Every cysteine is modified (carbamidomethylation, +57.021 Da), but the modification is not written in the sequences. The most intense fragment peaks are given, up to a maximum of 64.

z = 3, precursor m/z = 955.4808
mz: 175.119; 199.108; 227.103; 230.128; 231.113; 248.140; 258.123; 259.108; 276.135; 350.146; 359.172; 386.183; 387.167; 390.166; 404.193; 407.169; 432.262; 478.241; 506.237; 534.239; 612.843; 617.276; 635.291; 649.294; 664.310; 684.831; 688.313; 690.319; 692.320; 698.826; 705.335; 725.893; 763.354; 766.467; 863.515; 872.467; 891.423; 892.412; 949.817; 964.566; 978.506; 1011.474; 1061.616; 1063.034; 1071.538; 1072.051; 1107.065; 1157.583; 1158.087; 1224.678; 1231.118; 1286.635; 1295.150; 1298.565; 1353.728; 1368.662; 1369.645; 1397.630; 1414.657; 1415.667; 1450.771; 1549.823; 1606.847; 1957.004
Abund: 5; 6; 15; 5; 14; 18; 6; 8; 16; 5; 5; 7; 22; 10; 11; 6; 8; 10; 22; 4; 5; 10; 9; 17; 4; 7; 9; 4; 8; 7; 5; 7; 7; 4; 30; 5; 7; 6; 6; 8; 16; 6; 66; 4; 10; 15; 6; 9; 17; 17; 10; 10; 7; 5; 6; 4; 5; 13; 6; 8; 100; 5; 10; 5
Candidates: {"QFQFTAWPDHGVPEYPTPFLAFLR": 0.99}
Bond coverage: 15 of 23
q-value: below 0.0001
From protein: Receptor-type tyrosine-protein phosphatase S (PTPRS, Q13332)
Protein positions: 1549-1572
Organism: Homo sapiens
Measured neutral mass: 2863.421 Da
Assignments: 175.119 y1 | 199.108 int PT | 227.103 int PE | 248.140 a2 | 258.123 b2-H2O | 259.108 b2-NH3 | 276.135 b2 | 350.146 int PDH | 359.172 int TAW | 386.183 b3-H2O | 387.167 b3-NH3 | 390.166 int PEY | 404.193 b3 | 407.169 int PDHG | 432.262 y7^2 | 506.237 int FTAW | 534.239 b4-NH3 | 612.843 y10^2 | 635.291 b5-NH3 | 649.294 b11-H2O^2 | 698.826 b12-H2O^2 | 705.335 b6-H2O | 725.893 y12^2 | 766.467 y6 | 863.515 y7 | 872.467 y15^2 | 891.423 b7-H2O | 964.566 y8 | 978.506 y17^2 | 1061.616 y9 | 1063.034 y18-NH3^2 | 1071.538 y18^2 | 1107.065 y19^2 | 1157.583 y20^2 | 1158.087 y20^2 iso1 | 1224.678 y10 | 1231.118 y21^2 | 1286.635 y22-NH3^2 | 1295.150 y22^2 | 1298.565 b11-NH3 | 1353.728 y11 | 1397.630 b12-NH3 | 1414.657 b12 | 1415.667 b12 iso1 | 1450.771 y12

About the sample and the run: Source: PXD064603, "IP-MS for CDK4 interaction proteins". Species: Homo sapiens. Recorded for this sample: strain: HEK-293T; material: cells; genotype: Flag empty vector; treatment: anti-Flag immunoprecipitation; time: 48 h after transfection; extract: Flag M2-agarose pull-down, SDS-PAGE. Protease for the digest: trypsin. Setup: Orbitrap Fusion Lumos, HCD.